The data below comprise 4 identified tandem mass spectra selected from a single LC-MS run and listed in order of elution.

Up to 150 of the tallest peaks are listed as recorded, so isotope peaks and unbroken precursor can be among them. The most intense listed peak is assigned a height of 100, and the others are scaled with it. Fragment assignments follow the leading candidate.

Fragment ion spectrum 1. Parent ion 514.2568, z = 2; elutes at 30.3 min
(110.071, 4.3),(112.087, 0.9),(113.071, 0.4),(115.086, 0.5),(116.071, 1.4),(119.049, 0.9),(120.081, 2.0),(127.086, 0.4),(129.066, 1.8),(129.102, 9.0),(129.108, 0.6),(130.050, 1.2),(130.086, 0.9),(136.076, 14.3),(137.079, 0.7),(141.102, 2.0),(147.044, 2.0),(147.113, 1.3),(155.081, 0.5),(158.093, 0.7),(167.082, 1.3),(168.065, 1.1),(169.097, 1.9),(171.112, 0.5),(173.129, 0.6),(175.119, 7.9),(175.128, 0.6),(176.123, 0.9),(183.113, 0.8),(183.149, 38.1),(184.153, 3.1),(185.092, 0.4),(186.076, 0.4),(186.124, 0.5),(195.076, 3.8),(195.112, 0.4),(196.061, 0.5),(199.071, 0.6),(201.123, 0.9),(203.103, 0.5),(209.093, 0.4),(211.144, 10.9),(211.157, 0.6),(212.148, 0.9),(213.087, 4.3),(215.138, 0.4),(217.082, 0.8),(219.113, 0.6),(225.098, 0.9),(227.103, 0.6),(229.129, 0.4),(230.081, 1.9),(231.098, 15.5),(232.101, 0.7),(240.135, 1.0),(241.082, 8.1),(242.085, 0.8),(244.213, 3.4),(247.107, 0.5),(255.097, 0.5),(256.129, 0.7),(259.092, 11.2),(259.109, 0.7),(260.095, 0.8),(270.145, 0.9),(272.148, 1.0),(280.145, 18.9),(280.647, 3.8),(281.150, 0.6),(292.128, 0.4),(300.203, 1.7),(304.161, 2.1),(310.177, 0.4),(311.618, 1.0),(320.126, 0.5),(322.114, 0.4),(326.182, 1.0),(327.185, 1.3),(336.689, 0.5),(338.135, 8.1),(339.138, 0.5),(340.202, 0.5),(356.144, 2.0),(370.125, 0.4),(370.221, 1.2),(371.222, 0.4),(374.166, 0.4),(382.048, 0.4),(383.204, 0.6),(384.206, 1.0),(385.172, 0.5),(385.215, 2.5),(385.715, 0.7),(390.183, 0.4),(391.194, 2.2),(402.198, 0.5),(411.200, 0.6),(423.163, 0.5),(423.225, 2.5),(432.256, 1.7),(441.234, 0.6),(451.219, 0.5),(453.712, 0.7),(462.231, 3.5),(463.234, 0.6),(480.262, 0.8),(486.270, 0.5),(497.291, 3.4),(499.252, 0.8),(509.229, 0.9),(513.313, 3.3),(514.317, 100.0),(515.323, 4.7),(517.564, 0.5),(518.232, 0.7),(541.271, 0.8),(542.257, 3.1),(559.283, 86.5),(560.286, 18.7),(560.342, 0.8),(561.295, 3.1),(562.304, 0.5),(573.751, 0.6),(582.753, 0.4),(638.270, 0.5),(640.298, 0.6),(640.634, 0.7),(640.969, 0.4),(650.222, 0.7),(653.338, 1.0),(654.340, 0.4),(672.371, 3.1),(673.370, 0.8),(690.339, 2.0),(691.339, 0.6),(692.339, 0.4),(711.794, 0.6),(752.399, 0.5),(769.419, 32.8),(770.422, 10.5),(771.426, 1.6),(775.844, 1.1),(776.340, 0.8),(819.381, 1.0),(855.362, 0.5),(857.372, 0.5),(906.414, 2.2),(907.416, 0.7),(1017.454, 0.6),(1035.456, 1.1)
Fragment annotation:
175.119,y1 +R
304.161,y2 +E
391.194,y3 +S
462.231,y4 +A
559.283,y5 +P
280.145,y5(2+)
672.371,y6 +I
336.689,y6(2+)
769.419,y7 +P
385.215,y7(2+)
259.092,b2 +EE
356.144,b3 +P
158.093,y1-NH3
374.166,y3-NH3
541.271,y5-H2O
542.257,y5-NH3
752.399,y7-NH3
241.082,b2-H2O
338.135,b3-H2O
451.219,b4-H2O
231.098,a2
141.102,internal-PA-CO
169.097,internal-PA
183.149,internal-PI-CO
199.071,internal-SE-H2O
209.093,internal-EP-H2O
211.144,internal-PI
217.082,internal-SE
227.103,internal-EP
256.129,internal-PAS
385.172,internal-PASE
112.087,immonium R-NH3
176.123,y1 isotope
184.153,internal-PI-CO isotope
212.148,internal-PI isotope
232.101,a2 isotope
242.085,b2-H2O isotope
260.095,b2 isotope
280.647,y5(2+) isotope
281.150,y5(2+) 2nd isotope
339.138,b3-H2O isotope
385.715,y7(2+) isotope
463.234,y4 isotope
560.286,y5 isotope
673.370,y6 isotope
770.422,y7 isotope
771.426,y7 2nd isotope
Proposed peptide: EEPIPASER (99%)
Molecular formula: C43H70N12O17
Theoretical neutral mass: 1026.4982 Da
Explained intensity: 58%
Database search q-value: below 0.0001

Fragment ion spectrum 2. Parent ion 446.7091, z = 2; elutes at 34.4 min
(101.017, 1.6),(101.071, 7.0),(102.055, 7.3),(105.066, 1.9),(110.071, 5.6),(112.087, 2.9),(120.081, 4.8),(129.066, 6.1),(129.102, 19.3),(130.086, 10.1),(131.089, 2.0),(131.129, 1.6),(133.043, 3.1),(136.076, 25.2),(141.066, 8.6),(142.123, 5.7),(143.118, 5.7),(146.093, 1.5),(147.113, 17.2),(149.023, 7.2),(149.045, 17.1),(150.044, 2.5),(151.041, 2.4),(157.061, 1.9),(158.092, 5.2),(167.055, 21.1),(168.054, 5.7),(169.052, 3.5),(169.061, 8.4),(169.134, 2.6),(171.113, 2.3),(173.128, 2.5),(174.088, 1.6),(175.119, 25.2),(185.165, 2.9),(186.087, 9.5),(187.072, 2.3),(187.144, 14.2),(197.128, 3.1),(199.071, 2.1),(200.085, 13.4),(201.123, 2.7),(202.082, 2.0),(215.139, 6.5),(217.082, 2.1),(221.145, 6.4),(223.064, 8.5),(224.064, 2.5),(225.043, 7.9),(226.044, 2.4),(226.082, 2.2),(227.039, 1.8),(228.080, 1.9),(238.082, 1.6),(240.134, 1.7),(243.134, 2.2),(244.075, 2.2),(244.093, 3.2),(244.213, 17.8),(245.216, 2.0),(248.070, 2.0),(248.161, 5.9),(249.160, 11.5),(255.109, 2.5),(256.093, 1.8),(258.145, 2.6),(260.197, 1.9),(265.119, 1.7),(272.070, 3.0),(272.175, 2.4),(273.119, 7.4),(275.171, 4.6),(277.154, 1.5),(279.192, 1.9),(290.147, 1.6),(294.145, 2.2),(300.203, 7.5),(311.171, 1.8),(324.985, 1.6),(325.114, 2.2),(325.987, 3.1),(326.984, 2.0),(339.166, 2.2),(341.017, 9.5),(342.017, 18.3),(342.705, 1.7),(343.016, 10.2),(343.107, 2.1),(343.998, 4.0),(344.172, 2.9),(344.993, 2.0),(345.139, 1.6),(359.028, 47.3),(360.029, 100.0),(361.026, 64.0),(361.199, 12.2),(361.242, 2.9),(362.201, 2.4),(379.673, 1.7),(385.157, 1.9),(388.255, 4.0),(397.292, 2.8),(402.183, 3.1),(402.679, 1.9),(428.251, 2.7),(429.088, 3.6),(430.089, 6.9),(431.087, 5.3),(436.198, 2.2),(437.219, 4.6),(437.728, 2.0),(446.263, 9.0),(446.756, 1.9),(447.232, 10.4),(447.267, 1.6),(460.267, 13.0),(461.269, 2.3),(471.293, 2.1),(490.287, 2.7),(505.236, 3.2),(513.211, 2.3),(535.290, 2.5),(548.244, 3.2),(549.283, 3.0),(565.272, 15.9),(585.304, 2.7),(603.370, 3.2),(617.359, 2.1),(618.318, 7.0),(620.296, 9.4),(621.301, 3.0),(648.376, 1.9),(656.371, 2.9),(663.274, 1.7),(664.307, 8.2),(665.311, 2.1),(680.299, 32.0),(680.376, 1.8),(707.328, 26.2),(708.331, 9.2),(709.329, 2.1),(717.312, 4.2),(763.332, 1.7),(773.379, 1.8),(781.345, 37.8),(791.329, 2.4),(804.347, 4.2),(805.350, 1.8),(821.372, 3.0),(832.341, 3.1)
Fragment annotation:
175.119,y1 +R
361.199,y2 +W
460.267,y3 +V
620.296,y4 +C[+57.0215]
707.328,y5 +S
821.372,y6 +N
186.087,b2 +AN
273.119,b3 +S
344.172,y2-NH3
804.347,y6-NH3
402.183,y6-H2O(2+)
402.679,y6-NH3(2+)
169.061,b2-NH3
255.109,b3-H2O
256.093,b3-NH3
158.092,a2
112.087,immonium R-NH3
133.043,immonium C(cam)
362.201,y2 isotope
461.269,y3 isotope
621.301,y4 isotope
708.331,y5 isotope
709.329,y5 2nd isotope
805.350,y6-NH3 isotope
Proposed peptide: ANSC[+57.0215]VWR (90%)
Molecular formula: C37H57N13O11S
Theoretical neutral mass: 891.4021 Da
Explained intensity: 16%
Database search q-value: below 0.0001

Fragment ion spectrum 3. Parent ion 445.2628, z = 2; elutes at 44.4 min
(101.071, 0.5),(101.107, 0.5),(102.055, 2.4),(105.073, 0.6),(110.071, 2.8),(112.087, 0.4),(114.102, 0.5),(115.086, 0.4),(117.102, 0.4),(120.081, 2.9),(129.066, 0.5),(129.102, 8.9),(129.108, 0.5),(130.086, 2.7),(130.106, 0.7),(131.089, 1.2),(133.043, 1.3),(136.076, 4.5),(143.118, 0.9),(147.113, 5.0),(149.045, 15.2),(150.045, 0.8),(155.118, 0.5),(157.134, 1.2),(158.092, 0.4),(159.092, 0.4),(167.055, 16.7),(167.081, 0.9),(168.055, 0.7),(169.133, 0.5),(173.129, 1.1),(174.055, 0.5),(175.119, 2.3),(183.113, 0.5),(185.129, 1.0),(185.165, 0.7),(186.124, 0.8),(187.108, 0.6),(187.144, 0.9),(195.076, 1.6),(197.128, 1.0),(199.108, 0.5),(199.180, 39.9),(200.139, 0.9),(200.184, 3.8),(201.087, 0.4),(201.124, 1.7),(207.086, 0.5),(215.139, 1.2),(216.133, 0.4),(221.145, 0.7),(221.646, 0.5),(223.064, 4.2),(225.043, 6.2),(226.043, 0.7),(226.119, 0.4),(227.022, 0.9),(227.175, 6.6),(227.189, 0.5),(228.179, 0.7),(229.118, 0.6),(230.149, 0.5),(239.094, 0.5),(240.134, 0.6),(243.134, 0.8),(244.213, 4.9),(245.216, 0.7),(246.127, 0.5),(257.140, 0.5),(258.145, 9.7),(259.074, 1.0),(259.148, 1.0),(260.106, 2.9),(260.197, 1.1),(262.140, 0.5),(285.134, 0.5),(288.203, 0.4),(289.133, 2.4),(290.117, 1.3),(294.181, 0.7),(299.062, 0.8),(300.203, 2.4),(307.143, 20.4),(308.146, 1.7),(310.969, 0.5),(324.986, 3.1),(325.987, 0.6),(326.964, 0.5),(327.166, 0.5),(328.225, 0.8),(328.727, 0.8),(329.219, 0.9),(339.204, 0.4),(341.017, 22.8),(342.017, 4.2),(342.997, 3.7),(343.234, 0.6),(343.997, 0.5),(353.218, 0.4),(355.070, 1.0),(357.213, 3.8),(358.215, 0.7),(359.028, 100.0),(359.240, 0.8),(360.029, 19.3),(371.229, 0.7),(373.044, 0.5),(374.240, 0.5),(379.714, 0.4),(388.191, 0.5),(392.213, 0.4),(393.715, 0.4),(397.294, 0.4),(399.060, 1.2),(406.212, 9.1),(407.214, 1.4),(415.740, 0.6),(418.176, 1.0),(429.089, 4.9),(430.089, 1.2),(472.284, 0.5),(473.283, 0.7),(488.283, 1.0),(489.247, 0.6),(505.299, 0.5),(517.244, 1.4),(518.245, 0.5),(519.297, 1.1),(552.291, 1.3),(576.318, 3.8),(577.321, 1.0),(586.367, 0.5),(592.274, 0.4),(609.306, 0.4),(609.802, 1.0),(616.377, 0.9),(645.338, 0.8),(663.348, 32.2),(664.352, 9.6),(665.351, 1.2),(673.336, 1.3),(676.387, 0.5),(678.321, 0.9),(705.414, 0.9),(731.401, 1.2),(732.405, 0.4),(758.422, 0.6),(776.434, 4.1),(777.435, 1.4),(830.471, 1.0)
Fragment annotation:
147.113,y1 +K
307.143,y2 +C[+57.0215]
406.212,y3 +V
519.297,y4 +I
576.318,y5 +G
663.348,y6 +S
776.434,y7 +I
227.175,b2 +LI
371.229,b4 +SG
129.102,y1-H2O
130.086,y1-NH3
289.133,y2-H2O
290.117,y2-NH3
645.338,y6-H2O
758.422,y7-H2O
379.714,y7-H2O(2+)
353.218,b4-H2O
199.180,a2
343.234,a4
240.134,internal-ISG-H2O
258.145,internal-ISG
357.213,internal-SGIV
101.107,immonium K
133.043,immonium C(cam)
130.106,y1-H2O isotope
200.184,a2 isotope
228.179,b2 isotope
259.148,internal-ISG isotope
308.146,y2 isotope
358.215,internal-SGIV isotope
407.214,y3 isotope
577.321,y5 isotope
664.352,y6 isotope
665.351,y6 2nd isotope
777.435,y7 isotope
Proposed peptide: LISGIVC[+57.0215]K (99%)
Molecular formula: C39H72N10O11S
Theoretical neutral mass: 888.5103 Da
Explained intensity: 38%
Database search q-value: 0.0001

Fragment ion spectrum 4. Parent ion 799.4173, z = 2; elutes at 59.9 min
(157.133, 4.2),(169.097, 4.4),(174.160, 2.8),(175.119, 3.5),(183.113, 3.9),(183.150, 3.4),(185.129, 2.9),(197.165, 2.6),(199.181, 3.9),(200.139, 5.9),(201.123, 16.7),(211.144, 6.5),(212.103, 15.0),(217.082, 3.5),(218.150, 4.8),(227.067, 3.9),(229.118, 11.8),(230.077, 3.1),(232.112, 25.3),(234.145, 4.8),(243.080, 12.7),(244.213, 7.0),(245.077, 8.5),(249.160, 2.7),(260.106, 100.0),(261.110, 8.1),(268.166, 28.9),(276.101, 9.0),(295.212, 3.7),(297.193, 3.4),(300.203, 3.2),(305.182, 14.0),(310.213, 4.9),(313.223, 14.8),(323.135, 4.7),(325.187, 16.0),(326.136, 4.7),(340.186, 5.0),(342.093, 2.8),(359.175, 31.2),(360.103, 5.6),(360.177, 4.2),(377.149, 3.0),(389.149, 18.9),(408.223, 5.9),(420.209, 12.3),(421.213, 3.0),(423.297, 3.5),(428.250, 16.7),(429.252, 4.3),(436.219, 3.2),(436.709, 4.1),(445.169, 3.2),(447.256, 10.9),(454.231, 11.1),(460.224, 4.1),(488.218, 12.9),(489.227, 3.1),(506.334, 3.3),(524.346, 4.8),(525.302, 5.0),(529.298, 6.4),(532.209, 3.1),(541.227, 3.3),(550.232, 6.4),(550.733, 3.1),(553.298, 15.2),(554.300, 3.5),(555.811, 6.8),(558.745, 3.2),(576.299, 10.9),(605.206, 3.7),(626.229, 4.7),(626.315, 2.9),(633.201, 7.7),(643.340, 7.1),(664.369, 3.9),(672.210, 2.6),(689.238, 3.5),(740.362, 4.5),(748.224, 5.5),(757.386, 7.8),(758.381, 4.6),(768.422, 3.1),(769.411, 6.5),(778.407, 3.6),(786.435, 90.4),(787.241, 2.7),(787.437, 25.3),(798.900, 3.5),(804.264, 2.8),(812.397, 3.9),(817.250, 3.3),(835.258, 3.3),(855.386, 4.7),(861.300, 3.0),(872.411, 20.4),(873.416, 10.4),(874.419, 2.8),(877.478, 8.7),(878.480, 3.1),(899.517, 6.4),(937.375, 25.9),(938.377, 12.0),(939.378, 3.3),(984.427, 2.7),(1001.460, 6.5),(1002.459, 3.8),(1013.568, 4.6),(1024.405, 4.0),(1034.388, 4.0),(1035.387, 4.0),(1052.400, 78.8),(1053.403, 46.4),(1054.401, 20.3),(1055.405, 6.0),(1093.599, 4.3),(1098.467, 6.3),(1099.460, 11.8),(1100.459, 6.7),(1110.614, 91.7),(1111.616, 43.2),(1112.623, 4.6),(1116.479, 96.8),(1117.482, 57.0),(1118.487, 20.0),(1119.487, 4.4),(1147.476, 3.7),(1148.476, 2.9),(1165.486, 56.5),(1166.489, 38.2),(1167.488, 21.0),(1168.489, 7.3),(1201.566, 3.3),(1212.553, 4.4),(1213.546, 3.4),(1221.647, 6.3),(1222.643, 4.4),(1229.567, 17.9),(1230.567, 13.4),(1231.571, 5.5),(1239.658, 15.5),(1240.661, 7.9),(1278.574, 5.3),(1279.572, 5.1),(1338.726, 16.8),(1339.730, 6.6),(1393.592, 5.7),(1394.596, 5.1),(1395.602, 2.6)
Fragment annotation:
234.145,y2 +SK
447.256,y4 +NV
576.299,y5 +E
786.435,y7 +PI
899.517,y8 +I
1013.568,y9 +N
1110.614,y10 +P
555.811,y10(2+)
1239.658,y11 +E
1338.726,y12 +V
260.106,b2 +VC[+57.0215]
359.175,b3 +V
488.218,b4 +E
812.397,b7 +PNI
768.422,y7-H2O
769.411,y7-NH3
1093.599,y10-NH3
1221.647,y11-H2O
232.112,a2
460.224,a4
325.187,internal-PNI
340.186,internal-PIE
389.149,internal-C[+57.0215]VE
454.231,internal-EPNI
553.298,internal-PIENV
664.369,internal-PNIPIE
261.110,b2 isotope
360.177,b3 isotope
554.300,internal-PIENV isotope
787.437,y7 isotope
1111.616,y10 isotope
1112.623,y10 2nd isotope
1222.643,y11-H2O isotope
1240.661,y11 isotope
1339.730,y12 isotope
Proposed peptide: VC[+57.0215]VEPNIPIENVSK (99%)
Molecular formula: C69H116N18O23S
Theoretical neutral mass: 1596.8181 Da
Explained intensity: 37%
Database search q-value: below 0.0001

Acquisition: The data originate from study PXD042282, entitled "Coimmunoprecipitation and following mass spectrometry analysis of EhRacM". Species: Entamoeba histolytica HM-1:IMSS. DSP crosslinking, anti-HA agarose immunoprecipitation, HA-peptide elution; SP3 cleanup, reduction/alkylation, on-bead trypsin digestion; nanoLC C18 reverse-phase, Orbitrap Fusion Lumos DDA with HCD; Mascot/Scaffold search. Recorded for this sample: strain: HM-1:IMSS; material: trophozoites; genotype: HA-EhRacM overexpression; treatment: DSP crosslinking; medium: BIS medium; extract: anti-HA co-immunoprecipitation eluate. The peptides result from digestion with trypsin. The peptides were measured on Orbitrap Fusion Lumos.